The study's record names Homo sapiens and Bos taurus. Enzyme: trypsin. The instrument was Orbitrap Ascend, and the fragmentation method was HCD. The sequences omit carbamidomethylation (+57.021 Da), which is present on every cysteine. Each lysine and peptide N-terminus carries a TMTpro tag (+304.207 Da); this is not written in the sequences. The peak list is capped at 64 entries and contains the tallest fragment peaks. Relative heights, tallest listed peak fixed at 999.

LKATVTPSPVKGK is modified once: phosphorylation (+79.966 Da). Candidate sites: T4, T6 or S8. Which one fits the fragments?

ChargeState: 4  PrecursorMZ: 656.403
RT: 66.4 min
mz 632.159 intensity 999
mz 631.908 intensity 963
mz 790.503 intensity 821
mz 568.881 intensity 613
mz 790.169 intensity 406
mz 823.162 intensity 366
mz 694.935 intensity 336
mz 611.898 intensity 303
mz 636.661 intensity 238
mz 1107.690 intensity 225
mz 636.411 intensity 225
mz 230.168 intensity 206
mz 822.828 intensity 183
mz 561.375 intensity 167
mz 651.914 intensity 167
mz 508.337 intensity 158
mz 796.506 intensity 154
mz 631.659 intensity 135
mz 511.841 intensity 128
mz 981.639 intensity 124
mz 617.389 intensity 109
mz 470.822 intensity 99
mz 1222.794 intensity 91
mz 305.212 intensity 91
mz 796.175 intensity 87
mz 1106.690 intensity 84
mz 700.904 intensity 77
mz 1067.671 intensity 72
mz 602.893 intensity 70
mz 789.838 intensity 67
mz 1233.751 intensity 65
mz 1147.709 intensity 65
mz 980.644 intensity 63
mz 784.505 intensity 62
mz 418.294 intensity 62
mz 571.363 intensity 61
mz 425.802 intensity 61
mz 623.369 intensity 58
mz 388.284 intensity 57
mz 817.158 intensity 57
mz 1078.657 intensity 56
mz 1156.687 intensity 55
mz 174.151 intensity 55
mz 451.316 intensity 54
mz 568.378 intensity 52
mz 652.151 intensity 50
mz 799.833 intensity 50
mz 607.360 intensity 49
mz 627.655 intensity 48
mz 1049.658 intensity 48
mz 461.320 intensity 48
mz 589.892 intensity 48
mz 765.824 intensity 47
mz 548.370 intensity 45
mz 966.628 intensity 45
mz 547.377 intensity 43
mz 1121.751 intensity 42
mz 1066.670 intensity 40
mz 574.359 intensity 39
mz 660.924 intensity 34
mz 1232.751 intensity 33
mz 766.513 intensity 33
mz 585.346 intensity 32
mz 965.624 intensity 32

Ion(s) b(6)++ at 611.898, y(7)++ at 700.904 and b(6) at 1222.794: match for S8, no match for T6. A modification at S8 accounts for b(5)++ at 561.375, b(6)++ at 611.898 and b(6) at 1222.794, whereas one at T4 does not. The peptide is LKATVTPS(+79.97)PVKGK; the site is S8.

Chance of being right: 0.99
Fragment ions: intact tag at 305.212, b(1) at 418.294, b(2)++ at 425.802, y(1) at 451.316, b(3)++ at 461.320, y(3)++ at 470.822, y(2) at 508.337, b(4)++ at 511.841, b(5)++ at 561.375, y(5)++ at 568.881, b(6)-H2O++ at 602.893, b(6)++ at 611.898, p-H3PO4++++ at 631.908, p-H3PO4++++ 13C at 632.159, b(7)-NH3++ at 651.914, p-NH3++++ at 652.151, b(8)-H3PO4++ at 694.935, y(7)++ at 700.904, b(5) at 1121.751, b(6) at 1222.794